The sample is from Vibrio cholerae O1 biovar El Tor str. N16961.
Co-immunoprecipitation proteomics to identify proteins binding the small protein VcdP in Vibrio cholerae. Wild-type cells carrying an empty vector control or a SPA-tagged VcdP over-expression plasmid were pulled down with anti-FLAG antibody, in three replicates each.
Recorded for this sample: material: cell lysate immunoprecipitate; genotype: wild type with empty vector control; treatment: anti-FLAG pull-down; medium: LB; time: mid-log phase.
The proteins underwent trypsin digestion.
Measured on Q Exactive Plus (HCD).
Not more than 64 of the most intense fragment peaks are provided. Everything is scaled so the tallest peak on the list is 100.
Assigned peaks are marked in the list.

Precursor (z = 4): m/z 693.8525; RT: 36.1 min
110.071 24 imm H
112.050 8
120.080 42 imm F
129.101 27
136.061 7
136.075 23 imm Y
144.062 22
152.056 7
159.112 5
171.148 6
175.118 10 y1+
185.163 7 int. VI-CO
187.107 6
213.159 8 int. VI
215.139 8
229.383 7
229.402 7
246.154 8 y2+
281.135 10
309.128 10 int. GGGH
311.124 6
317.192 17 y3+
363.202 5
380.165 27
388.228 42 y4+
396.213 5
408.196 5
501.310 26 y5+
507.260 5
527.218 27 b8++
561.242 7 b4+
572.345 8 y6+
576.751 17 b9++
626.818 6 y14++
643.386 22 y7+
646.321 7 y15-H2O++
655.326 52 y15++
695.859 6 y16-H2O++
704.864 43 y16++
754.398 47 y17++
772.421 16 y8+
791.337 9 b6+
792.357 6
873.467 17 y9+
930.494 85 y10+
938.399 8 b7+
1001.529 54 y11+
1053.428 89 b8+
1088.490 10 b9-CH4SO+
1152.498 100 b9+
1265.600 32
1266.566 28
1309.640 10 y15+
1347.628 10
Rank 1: M[Oxidation]LYHETFDVIVVGGGHAGTEAALAAAR
Probability correct: 99%
Alternatives: none close
Molecular formula: C122H190N34O38S
Theoretical neutral mass: 2771.3701 Da
Intensity explained: 77%
Source protein: tRNA uridine 5-carboxymethylaminomethyl modification enzyme MnmG (mnmG, Q9KNG4)
Position in protein: 1-27
Order not fixed by the main ion series: M1-H4, E5-T6, G14-H16